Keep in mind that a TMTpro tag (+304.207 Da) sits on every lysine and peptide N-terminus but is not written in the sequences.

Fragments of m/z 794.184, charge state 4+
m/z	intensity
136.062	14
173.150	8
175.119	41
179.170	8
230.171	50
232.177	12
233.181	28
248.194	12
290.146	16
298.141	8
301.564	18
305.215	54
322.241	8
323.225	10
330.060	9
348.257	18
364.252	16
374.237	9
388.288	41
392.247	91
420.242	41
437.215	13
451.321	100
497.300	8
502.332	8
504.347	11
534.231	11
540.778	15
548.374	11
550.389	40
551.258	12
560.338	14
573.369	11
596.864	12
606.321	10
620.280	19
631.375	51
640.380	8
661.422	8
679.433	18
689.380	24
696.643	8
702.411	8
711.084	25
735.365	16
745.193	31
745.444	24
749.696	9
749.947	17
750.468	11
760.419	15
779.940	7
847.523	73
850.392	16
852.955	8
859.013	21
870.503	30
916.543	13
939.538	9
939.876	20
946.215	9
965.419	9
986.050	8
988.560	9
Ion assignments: 298.141 is internal-PAE, 305.215 is tag ion, 364.252 is a1, 392.247 is b1, 451.321 is y1, 550.389 is y2, 560.338 is b3, 596.864 is b6^2, 631.375 is b7-H3PO4^2, 661.422 is y3-H2O, 679.433 is y3, 689.380 is b4, 750.468 is y4, 760.419 is b5, 779.940 is b10-H3PO4^2, 847.523 is y5, 859.013 is y11-H3PO4^2, 916.543 is y6-H3PO4
Call: SPAEAKS[+79.9663]PAEAKS[+79.9663]PAEVK
ID confidence: 0.99
PTMs: phosphorylation on S7 and phosphorylation on S13 | Monoisotopic mass: 3172.6928 Da | Share of listed intensity explained: 44% | Cleavages seen: 10 of 17 | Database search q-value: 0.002 | Source protein: Neurofilament heavy polypeptide (Nefh, P19246) | Position in protein: 661-678 | Measured neutral mass: 3172.707 Da

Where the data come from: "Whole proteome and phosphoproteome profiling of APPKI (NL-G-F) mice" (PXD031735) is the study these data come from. This sample is of Mus musculus origin. Sample conditions: material: brain. Protease: trypsin. Spectra were acquired by HCD fragmentation; the instrument was Q Exactive HF.